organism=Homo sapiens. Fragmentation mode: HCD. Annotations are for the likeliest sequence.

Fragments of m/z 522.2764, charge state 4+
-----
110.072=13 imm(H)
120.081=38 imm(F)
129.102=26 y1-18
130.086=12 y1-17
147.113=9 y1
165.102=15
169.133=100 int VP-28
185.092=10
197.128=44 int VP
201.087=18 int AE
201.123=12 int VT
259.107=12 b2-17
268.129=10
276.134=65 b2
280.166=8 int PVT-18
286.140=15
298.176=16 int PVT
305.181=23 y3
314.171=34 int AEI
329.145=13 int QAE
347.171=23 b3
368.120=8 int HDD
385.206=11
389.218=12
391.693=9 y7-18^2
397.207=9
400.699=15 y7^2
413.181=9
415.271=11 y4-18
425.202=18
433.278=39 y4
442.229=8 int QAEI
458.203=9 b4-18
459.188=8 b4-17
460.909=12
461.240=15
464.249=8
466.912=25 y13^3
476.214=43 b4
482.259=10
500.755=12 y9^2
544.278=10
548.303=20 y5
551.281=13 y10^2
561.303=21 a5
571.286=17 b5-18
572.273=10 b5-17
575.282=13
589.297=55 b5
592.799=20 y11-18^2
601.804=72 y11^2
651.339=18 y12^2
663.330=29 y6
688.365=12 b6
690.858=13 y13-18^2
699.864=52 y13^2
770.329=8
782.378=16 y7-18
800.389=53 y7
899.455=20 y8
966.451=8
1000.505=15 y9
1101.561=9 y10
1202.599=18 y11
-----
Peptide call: FQAEIVPVTTTVHDDKGTK
ID confidence: almost certain, 99%
Mods: none | Calculated mass: 2085.0742 Da | Error: +1.1 ppm | Intensity explained: 86% | Backbone bonds with an ion: 16 of 18 | Taxon: Homo sapiens | Observed mass: 2085.076 Da